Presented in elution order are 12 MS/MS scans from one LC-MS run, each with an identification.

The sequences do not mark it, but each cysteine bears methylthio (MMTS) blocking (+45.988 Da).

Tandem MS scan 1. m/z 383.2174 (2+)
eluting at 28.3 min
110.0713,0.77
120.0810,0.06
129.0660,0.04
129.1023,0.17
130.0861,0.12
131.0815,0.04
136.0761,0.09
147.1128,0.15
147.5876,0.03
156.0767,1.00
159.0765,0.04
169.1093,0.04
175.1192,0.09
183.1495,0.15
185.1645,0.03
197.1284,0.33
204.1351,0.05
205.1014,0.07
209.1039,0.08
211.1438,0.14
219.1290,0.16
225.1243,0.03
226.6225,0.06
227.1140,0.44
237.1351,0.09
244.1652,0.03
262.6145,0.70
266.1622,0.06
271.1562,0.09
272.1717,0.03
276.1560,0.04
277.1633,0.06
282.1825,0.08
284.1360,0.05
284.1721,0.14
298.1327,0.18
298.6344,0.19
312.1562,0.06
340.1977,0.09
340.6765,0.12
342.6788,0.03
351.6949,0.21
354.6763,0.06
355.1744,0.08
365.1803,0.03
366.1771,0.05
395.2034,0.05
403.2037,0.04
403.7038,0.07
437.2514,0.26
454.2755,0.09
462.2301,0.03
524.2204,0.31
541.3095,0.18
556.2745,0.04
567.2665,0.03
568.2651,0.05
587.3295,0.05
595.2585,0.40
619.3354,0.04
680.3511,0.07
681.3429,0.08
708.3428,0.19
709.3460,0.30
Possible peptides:
1) [-17.0265]-QISAVHK | 85%
2) none of these | 15%
PTMs: cyclisation to pyroglutamate on the N-terminus
Precursor mass error: +2.8 ppm
Organism: Rattus norvegicus
Assigned peaks: y1 +K 147.1128, y2 +H 284.1721, y4 +AV 454.2755, y5 +S 541.3095, y5^2+ 271.1562, b2 +[-17.0265]-QI 225.1243, b3 +S 312.1562, y1-H2O 129.1023, y1-NH3 130.0861, y2-H2O 266.1622, y4-NH3 437.2514, y4-NH3^2+ 219.1290, b4-H2O 365.1803, a2 197.1284, internal SAVH 395.2034, immonium H 110.0713

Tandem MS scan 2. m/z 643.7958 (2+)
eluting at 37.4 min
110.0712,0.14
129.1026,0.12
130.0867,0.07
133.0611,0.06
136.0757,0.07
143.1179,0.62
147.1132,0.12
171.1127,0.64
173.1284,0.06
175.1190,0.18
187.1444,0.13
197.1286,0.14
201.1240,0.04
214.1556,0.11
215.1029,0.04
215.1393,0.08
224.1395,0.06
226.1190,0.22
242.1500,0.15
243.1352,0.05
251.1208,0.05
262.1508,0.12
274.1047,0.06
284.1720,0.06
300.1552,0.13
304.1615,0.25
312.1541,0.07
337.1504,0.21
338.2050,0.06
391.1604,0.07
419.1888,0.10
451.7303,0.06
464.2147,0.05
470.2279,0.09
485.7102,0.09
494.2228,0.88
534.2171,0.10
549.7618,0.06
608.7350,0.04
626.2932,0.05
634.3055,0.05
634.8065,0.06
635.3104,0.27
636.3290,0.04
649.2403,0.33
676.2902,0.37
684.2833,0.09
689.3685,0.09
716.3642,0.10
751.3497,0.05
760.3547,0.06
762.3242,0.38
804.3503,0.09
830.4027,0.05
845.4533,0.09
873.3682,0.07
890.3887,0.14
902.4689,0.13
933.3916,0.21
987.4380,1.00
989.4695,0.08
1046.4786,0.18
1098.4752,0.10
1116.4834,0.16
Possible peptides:
1) AVEPQLDDDER | 99%
PTMs: none
Precursor mass error: -1.2 ppm
Assigned peaks: y1 +R 175.1190, y2 +E 304.1615, y3 +D 419.1888, y4 +D 534.2171, y5 +D 649.2403, y6 +L 762.3242, y7 +Q 890.3887, y8 +P 987.4380, y8^2+ 494.2228, y9 +E 1116.4834, b2 +AV 171.1127, b3 +E 300.1552, y8-NH3^2+ 485.7102, y9-H2O 1098.4752, a2 143.1179, internal QL-CO 214.1556, internal PQ 226.1190, internal QL 242.1500, internal PQLDDD 684.2833

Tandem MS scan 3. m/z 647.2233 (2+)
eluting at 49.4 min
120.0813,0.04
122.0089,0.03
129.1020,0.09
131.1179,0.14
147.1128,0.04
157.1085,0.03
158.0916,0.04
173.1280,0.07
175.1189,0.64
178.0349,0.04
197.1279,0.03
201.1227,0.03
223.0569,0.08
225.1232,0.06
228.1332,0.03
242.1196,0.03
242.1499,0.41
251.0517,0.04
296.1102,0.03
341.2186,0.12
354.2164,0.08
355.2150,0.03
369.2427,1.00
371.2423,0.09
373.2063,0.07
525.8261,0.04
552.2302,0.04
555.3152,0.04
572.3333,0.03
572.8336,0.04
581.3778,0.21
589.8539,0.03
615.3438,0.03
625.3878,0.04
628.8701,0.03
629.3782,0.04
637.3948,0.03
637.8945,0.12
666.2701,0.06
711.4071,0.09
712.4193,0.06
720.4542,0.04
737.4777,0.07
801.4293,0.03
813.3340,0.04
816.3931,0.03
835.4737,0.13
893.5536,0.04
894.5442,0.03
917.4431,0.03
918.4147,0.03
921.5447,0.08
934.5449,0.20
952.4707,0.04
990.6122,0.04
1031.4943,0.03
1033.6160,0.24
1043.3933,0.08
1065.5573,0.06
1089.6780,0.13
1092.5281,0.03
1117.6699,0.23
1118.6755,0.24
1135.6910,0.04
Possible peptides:
1) CTDDFNGAQCK | 90%
PTMs: only the fixed ones
Precursor mass error: +2.0 ppm
Organism: Rattus norvegicus
Assigned peaks: y1 +K 147.1128, y2 +C 296.1102, y5 +GAQ 552.2302, y6 +N 666.2701, y7 +F 813.3340, y9 +DD 1043.3933, b2 +CT 251.0517, y1-H2O 129.1020, a1 122.0089, a2 223.0569, immonium F 120.0813
Another precursor seems to contribute: LQVVDRPLPVR, 2+, precursor 646.40. Ions: y1 175.1189, b2 242.1499, b3 341.2186, y3 371.2423, b5 555.3152, y5 581.3778, y6 737.4777, b10 1117.6699

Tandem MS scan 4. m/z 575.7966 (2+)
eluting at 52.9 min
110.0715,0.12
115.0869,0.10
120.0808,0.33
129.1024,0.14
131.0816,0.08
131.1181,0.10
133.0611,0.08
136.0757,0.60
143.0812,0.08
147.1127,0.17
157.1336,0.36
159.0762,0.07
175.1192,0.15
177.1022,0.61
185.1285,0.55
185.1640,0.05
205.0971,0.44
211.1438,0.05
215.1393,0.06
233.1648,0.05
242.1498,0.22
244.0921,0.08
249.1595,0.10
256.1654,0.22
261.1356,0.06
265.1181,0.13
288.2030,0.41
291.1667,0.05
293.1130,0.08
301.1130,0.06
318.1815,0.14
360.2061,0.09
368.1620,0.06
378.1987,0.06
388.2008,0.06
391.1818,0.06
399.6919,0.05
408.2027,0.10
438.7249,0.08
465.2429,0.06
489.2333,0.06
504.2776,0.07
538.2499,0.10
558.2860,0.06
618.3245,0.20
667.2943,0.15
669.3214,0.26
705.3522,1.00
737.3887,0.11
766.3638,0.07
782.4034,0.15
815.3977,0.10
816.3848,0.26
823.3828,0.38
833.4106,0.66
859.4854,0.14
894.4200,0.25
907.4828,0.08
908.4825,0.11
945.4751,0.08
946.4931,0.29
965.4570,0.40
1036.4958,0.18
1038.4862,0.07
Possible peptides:
1) GFLQSNTDLR | 99%
PTMs: none
Precursor mass error: +0.7 ppm
Organism: Rattus norvegicus
Assigned peaks: y1 +R 175.1192, y2 +L 288.2030, y4 +TD 504.2776, y5 +N 618.3245, y6 +S 705.3522, y7 +Q 833.4106, y8 +L 946.4931, b2 +GF 205.0971, b3 +L 318.1815, y7-H2O 815.3977, y7-NH3 816.3848, y7-H2O^2+ 408.2027, y8-NH3^2+ 465.2429, a2 177.1022, internal LQ 242.1498, immonium F 120.0808

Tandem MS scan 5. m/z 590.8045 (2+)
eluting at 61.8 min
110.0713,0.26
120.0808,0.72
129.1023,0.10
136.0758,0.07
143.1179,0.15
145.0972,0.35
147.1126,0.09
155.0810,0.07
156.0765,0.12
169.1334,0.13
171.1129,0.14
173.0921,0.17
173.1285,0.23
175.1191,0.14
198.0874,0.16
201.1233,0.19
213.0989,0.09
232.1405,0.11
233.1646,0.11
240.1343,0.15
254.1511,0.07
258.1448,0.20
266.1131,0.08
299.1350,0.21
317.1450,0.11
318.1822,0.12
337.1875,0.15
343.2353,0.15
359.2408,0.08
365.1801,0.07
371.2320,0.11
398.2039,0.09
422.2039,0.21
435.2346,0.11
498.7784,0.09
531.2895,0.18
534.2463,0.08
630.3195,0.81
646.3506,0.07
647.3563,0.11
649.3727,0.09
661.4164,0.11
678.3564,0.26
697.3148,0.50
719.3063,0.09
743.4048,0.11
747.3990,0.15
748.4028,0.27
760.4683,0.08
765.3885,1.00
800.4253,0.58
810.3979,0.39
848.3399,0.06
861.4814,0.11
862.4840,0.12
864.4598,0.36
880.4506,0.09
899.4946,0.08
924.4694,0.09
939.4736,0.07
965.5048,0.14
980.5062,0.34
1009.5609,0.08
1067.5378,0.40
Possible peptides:
1) GSATVSFGDLAR | 99%
PTMs: none
Precursor mass error: +5.1 ppm
Assigned peaks: y1 +R 175.1191, y3 +LA 359.2408, y5 +GD 531.2895, y6 +F 678.3564, y7 +S 765.3885, y8 +V 864.4598, y9 +T 965.5048, b4 317.1450, b3-H2O 198.0874, b4-H2O 299.1350, b5-H2O 398.2039, immonium F 120.0808

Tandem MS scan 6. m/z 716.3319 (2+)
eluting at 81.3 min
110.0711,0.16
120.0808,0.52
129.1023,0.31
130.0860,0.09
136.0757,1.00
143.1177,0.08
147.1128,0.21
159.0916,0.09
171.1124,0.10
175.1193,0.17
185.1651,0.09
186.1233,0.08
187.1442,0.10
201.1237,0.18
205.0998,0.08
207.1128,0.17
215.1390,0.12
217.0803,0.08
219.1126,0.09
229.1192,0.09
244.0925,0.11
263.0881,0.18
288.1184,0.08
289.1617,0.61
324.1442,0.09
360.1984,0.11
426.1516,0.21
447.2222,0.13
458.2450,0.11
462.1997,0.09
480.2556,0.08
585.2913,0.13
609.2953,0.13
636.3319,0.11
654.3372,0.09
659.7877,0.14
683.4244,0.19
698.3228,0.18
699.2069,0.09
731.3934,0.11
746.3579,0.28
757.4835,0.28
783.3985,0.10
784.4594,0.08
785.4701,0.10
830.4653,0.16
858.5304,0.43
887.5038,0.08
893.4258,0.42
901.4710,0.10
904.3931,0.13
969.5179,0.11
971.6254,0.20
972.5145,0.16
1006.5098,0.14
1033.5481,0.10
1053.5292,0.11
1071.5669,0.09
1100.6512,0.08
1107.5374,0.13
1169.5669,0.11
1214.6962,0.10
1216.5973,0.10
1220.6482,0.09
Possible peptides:
1) ICYIFHETFGR | 99%
PTMs: only the fixed ones
Precursor mass error: +1.2 ppm
Organism: Rattus norvegicus
Assigned peaks: y1 +R 175.1193, y4 +TFG 480.2556, y5 +E 609.2953, y6 +H 746.3579, y7 +F 893.4258, y8 +I 1006.5098, y9 +Y 1169.5669, y9^2+ 585.2913, y10^2+ +C 659.7877, b2 +IC 263.0881, b3 +Y 426.1516, immonium H 110.0711, immonium F 120.0808, immonium Y 136.0757

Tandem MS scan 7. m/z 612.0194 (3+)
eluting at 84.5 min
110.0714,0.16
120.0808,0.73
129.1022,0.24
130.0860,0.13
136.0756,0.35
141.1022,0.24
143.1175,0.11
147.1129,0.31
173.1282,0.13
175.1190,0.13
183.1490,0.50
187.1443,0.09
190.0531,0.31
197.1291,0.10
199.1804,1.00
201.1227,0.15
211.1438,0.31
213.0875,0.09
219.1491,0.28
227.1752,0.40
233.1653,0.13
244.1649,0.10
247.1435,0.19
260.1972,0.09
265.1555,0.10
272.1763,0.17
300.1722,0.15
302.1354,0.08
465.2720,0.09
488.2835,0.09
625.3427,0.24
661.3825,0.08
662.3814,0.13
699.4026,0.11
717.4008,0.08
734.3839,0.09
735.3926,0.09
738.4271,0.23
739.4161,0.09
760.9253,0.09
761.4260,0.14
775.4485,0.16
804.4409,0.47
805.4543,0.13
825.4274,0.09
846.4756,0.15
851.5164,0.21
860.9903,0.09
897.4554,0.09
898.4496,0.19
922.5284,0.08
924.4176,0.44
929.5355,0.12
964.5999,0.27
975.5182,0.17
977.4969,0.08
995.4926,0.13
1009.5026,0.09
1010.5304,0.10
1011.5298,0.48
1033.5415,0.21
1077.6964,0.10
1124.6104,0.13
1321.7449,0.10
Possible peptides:
1) LLSAQDEILLLHQAAAK | 99%
PTMs: none
Precursor mass error: +0.2 ppm
Organism: Rattus norvegicus
Assigned peaks: y1 +K 147.1129, y5 488.2835, y6 +H 625.3427, y7 +L 738.4271, y8 +L 851.5164, y9 +L 964.5999, y12 +DEI 1321.7449, y12^2+ 661.3825, y14^2+ +AQ 760.9253, y15^2+ +S 804.4409, y16^2+ +L 860.9903, b2 +LL 227.1752, y1-H2O 129.1022, y1-NH3 130.0860, y2-NH3 201.1227, a2 199.1804, immonium H 110.0714, y14^2+ 13C 761.4260

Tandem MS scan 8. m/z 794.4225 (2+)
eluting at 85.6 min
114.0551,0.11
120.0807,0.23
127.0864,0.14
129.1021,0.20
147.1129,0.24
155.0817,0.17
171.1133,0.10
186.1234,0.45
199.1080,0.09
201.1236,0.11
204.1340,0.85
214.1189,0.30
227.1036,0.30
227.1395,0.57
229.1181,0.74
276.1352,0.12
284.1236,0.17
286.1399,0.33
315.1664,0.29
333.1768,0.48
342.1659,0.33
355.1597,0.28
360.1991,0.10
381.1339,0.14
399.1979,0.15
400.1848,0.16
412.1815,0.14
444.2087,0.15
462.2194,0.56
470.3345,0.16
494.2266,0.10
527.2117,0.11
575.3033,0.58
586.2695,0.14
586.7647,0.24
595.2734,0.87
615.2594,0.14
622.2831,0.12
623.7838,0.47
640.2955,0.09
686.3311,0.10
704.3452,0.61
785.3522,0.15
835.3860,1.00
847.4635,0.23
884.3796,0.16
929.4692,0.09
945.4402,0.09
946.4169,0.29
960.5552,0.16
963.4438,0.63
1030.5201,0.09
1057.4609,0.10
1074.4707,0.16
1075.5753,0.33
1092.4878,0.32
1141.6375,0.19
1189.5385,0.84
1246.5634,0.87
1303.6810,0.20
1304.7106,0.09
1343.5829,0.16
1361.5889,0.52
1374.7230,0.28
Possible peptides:
1) NVADIDLSTSVLGQR | 90%
PTMs: none
Precursor mass error: +2.5 ppm
Organism: Rattus norvegicus
Assigned peaks: y3 +GQR 360.1991, y8 847.4635, y9 +L 960.5552, y10 +D 1075.5753, y12 +DI 1303.6810, y13 +A 1374.7230, b2 +NV 214.1189, b4 +AD 400.1848, a2 186.1234

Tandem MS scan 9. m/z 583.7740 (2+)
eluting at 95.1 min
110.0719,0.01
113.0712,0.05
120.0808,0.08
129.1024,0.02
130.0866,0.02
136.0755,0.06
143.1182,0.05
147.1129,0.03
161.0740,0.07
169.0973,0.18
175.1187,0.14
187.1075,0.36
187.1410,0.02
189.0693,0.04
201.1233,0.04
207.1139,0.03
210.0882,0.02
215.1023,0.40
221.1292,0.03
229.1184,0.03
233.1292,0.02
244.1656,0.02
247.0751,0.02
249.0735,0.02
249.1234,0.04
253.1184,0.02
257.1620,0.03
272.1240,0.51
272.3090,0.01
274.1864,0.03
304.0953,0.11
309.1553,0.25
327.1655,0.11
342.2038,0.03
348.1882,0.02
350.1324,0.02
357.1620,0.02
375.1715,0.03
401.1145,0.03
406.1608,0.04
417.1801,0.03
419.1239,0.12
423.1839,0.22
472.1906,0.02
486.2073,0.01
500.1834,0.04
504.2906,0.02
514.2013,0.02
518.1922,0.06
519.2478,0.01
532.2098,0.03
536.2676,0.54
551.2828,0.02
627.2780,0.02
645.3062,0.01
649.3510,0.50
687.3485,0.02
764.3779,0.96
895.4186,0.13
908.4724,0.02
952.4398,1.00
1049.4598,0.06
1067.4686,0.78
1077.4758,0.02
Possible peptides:
1) VDGMDILCVR | 99%
PTMs: only the fixed ones
Precursor mass error: +3.5 ppm
Assigned peaks: y1 +R 175.1187, y2 +V 274.1864, y3 +C 423.1839, y4 +L 536.2676, y5 +I 649.3510, y6 +D 764.3779, y7 +M 895.4186, y8 +G 952.4398, y9 +D 1067.4686, b2 +VD 215.1023, b3 +G 272.1240, b5 +MD 518.1922, y2-NH3 257.1620, y3-NH3 406.1608, y9-H2O 1049.4598, b5-H2O 500.1834, a2 187.1075, internal GM-CO 161.0740, internal GM 189.0693, internal DI-CO 201.1233, internal DI 229.1184, internal MD 247.0751, internal CV 249.0735, internal DGM 304.0953, internal DIL 342.2038, internal GMDI 417.1801, internal DGMD 419.1239

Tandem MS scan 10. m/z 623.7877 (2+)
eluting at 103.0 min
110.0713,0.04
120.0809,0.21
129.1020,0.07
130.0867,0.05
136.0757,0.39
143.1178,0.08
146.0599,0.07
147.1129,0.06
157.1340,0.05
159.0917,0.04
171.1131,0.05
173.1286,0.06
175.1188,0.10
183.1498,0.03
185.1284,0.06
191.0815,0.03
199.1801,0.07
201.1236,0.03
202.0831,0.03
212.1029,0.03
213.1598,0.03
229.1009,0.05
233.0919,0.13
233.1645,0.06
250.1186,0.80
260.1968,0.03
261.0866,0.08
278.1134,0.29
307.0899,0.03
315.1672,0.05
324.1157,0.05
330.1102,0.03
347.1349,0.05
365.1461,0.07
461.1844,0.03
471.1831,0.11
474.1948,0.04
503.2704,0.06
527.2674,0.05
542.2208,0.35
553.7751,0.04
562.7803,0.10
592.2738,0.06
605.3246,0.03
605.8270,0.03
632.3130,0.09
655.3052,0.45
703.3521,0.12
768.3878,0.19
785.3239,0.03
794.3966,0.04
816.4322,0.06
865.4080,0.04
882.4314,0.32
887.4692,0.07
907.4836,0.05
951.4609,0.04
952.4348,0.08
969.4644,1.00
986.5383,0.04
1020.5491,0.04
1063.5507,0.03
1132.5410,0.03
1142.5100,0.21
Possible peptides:
1) NYSNLLAFCR | 99%
PTMs: only the fixed ones
Precursor mass error: -2.1 ppm
Organism: Rattus norvegicus
Assigned peaks: y1 +R 175.1188, y2 +C 324.1157, y3 +F 471.1831, y4 +A 542.2208, y5 +L 655.3052, y6 +L 768.3878, y7 +N 882.4314, y8 +S 969.4644, b2 +NY 278.1134, b3 +S 365.1461, b5 +NL 592.2738, y2-NH3 307.0899, y7-NH3 865.4080, y8-H2O 951.4609, y8-NH3 952.4348, b2-NH3 261.0866, b3-H2O 347.1349, a2 250.1186, internal LA-CO 157.1340, internal LA 185.1284, internal SN 202.0831, internal SNL 315.1672, immonium F 120.0809, immonium Y 136.0757

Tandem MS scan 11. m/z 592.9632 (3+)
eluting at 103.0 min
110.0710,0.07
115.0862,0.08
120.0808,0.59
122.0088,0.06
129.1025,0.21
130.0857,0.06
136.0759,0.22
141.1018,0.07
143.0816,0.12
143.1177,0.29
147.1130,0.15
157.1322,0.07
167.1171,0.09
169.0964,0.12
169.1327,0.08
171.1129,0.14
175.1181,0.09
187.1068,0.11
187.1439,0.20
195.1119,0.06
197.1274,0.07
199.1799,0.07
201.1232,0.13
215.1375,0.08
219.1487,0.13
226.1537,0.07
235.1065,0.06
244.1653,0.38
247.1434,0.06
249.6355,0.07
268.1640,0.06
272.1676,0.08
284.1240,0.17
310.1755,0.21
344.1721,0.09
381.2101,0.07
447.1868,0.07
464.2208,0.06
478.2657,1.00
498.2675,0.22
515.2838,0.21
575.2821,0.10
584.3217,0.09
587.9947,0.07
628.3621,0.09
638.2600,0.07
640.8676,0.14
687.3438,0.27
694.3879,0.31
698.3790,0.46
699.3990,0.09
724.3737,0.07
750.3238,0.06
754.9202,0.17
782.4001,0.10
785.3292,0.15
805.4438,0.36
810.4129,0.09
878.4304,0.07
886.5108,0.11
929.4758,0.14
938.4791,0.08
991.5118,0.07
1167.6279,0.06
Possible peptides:
1) M[+15.9949]M[+15.9949]FPVFLGQPVPPER | 90%
PTMs: oxidation on M1 and oxidation on M2
Precursor mass error: -3.4 ppm
Organism: Rattus norvegicus
Assigned peaks: y1 +R 175.1181, y4 +PPE 498.2675, y4^2+ 249.6355, y6 +PV 694.3879, b5 638.2600, b6 +F 785.3292, immonium F 120.0808

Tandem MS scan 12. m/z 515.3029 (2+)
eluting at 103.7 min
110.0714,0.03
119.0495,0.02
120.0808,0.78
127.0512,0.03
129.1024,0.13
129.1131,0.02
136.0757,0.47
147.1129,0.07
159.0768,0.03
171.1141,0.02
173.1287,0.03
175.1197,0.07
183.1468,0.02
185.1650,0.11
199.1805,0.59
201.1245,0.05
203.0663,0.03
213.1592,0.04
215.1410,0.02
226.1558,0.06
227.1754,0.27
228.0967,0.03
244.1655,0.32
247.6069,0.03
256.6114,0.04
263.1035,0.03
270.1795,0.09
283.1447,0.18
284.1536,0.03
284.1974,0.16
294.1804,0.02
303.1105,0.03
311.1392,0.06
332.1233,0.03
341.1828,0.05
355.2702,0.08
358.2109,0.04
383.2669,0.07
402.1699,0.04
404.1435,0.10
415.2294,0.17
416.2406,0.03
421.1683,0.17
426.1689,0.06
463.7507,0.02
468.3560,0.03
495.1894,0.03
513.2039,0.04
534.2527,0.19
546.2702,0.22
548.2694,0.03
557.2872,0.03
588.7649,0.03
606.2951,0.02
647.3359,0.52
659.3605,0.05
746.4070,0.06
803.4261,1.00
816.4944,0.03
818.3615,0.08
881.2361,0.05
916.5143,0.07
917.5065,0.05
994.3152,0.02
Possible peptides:
1) LLGVLLPCR | 99%
PTMs: only the fixed ones
Precursor mass error: +3.7 ppm
Organism: Rattus norvegicus
Assigned peaks: y1 +R 175.1197, y3 +PC 421.1683, y4 +L 534.2527, y5 +L 647.3359, y6 +V 746.4070, y7 +G 803.4261, y8 +L 916.5143, b2 +LL 227.1754, b3 +G 284.1974, b4 +V 383.2669, y3-NH3 404.1435, a2 199.1805, a4 355.2702, internal LG 171.1141, internal VL-CO 185.1650, internal VL 213.1592, internal LGV 270.1795, immonium R 129.1131

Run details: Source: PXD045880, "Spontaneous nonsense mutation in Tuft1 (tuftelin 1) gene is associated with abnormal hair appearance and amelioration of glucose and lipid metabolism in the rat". Organism(s): Rattus norvegicus. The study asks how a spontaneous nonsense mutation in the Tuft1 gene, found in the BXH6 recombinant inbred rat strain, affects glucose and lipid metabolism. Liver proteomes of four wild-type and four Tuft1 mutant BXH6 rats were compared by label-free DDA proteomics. Liver powder solubilised in 1% SDS, reduced with TCEP, alkylated with MMTS, SP4 cleanup, Lys-C/trypsin digestion, C18 desalting; 50 cm C18 nanoLC, 120 min gradient, Orbitrap Exploris 480 DDA with FAIMS (-40/-60 V). Experimental condition: strain: BXH6 recombinant inbred; material: liver; genotype: Tuft1 nonsense mutant. Protease: trypsin. MS instrument: Orbitrap Exploris 480 | fragmentation: HCD.